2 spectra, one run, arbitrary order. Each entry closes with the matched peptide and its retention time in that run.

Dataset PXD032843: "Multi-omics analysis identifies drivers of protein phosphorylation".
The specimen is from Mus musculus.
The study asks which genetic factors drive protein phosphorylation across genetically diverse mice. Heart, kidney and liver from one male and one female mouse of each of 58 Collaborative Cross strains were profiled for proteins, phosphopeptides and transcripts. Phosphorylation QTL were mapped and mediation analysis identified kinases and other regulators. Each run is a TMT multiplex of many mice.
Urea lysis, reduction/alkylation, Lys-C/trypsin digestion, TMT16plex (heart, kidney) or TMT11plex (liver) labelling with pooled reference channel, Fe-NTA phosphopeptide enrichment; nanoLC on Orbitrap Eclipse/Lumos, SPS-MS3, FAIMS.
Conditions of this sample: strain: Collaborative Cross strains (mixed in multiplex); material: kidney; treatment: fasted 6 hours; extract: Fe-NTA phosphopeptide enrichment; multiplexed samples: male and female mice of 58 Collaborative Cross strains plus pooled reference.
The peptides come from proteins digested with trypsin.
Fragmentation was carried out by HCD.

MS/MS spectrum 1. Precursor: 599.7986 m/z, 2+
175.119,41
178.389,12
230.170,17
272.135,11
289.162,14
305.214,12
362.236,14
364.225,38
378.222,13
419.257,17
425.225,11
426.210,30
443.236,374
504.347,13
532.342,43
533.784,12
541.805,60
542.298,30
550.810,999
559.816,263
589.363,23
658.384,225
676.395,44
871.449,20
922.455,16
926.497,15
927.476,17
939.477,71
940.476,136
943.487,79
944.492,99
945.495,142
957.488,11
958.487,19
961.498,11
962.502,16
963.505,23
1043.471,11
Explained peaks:
y1 +R: 175.119
y2 +N: 289.162
y4 +PG: 443.236
b1 +[TMTpro]-G: 362.236
b2 +G: 419.257
b3 +L: 532.342
b4 +G: 589.363
y2-NH3: 272.135
y4-H2O: 425.225
y4-NH3: 426.210
b5-H3PO4: 658.384
b8-H3PO4: 926.497
a3: 504.347
p-H3PO4^2+: 550.810
intact tag: 305.214
Interpretation: [TMTpro]-GGLGS[Phospho]PGNR (confidence 99%)
Retention time: 7.6 min

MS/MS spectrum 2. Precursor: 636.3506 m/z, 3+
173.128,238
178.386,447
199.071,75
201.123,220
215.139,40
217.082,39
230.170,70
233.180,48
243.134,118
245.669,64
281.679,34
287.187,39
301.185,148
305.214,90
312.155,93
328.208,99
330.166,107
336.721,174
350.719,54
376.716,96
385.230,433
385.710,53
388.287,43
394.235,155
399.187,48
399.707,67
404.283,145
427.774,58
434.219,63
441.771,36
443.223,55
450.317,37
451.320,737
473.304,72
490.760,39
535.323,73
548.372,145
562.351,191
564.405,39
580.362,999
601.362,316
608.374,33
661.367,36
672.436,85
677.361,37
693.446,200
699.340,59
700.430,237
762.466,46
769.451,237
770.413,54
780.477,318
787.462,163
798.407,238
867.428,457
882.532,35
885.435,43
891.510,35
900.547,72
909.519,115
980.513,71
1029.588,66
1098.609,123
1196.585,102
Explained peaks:
y1 +K[TMTpro]: 451.320
y2 +E: 580.362
y3 +L: 693.446
y4 +S: 780.477
y5 +E: 909.519
b1 +[TMTpro]-V: 404.283
b3 +S[Phospho]Q: 699.340
b4 +V: 798.407
b5 +S: 885.435
y2-H2O: 562.351
y2-H2O^2+: 281.679
y4-H2O: 762.466
y5-H2O: 891.510
b2-H3PO4: 473.304
b3-H3PO4: 601.362
b4-H3PO4: 700.430
b5-H3PO4: 787.462
b5-H2O: 867.428
b6-H3PO4: 900.547
b6-H2O: 980.513
b7-H3PO4: 1029.588
b8-H2O: 1196.585
a4: 770.413
internal SL-CO: 173.128
internal ES-H2O: 199.071
internal SL: 201.123
internal LE-CO: 215.139
internal ES: 217.082
internal LE: 243.134
internal SLE-H2O: 312.155
internal SLE: 330.166
intact tag: 305.214
Interpretation: [TMTpro]-VS[Phospho]QVSLESLEK[TMTpro] (confidence 99%)
Retention time: 76.0 min